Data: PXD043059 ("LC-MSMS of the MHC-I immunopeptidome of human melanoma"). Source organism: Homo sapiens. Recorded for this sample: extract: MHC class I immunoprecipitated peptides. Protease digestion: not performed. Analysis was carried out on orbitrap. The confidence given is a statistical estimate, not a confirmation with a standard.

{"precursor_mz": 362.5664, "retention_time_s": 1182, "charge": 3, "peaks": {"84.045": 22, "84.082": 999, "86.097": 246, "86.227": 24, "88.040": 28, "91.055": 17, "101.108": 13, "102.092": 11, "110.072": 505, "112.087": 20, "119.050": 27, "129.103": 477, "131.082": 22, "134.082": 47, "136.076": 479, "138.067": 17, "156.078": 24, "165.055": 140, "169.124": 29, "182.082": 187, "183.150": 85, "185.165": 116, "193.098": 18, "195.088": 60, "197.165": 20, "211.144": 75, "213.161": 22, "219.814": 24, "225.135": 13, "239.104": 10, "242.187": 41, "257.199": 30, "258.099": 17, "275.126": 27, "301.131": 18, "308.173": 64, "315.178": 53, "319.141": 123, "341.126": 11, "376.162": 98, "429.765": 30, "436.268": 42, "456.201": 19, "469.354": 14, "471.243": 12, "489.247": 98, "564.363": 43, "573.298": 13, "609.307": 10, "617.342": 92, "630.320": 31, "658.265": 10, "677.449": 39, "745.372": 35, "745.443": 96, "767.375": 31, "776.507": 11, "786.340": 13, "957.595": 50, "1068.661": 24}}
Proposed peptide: KVIKKIGHY
Confidence in the match: 0.99
Runners-up: none found
Modified residues: none | Calculated monoisotopic mass: 1084.6757 Da | Precursor error: +1.5 ppm | Share of listed intensity explained: 70% | Bonds covered: 8 of 8 | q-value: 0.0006 | Protein: Exonuclease 1 (EXO1, Q9UQ84) | Residues: 252-260 | Taxon: Homo sapiens | Observed mass: 1084.677 Da
Explained peaks:
84.082 → K-NH3 immonium
86.097 → L/I immonium
101.108 → a1
110.072 → H immonium
136.076 → Y immonium
182.082 → y1
185.165 → internal-VI-CO
195.088 → internal-GH
211.144 → b2-NH3
213.161 → internal-VI
242.187 → internal-IK
257.199 → internal-KK
301.131 → y2-H2O
308.173 → internal-IGH
319.141 → y2
376.162 → y3
429.765 → y7++
436.268 → internal-KIGH
469.354 → b4
489.247 → y4
617.342 → y5
745.443 → y6
957.595 → y8